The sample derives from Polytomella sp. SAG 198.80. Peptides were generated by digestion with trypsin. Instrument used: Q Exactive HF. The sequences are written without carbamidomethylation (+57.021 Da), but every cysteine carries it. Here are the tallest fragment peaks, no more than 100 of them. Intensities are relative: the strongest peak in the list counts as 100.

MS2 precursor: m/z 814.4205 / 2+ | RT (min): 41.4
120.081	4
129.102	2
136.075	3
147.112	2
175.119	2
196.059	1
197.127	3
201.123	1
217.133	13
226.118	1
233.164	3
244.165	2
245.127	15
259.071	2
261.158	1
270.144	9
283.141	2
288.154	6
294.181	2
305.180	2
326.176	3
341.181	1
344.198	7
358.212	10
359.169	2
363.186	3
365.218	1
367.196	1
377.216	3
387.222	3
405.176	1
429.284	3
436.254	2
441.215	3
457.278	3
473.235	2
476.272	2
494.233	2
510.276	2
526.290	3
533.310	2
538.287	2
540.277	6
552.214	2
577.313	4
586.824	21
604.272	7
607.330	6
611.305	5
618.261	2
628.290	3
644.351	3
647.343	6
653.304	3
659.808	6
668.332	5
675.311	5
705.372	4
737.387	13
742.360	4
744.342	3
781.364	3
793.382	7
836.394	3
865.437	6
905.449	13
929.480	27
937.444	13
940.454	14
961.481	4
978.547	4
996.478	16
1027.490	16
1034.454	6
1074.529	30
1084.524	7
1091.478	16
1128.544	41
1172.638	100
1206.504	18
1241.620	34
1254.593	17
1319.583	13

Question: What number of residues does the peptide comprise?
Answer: Residue count: 15.

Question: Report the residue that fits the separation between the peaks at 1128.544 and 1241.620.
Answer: Taking the difference yields 113.076, in agreement with leucine or isoleucine (L/I), residue mass 113.084.

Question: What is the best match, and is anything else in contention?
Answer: SSLVITSFSETLSEK, secure

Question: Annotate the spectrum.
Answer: 1128.544 is y10, 1241.620 is y11, 1027.490 is y9, 940.454 is y8, 270.144 is b3-H2O, 288.154 is b3, 577.313 is y5, 120.081 is imm. F, 387.222 is b4, 363.186 is y3, 129.102 is y1-H2O, 147.112 is y1, 476.272 is y4

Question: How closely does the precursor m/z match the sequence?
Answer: Error -5.4 ppm vs. calculated m/z 814.4249.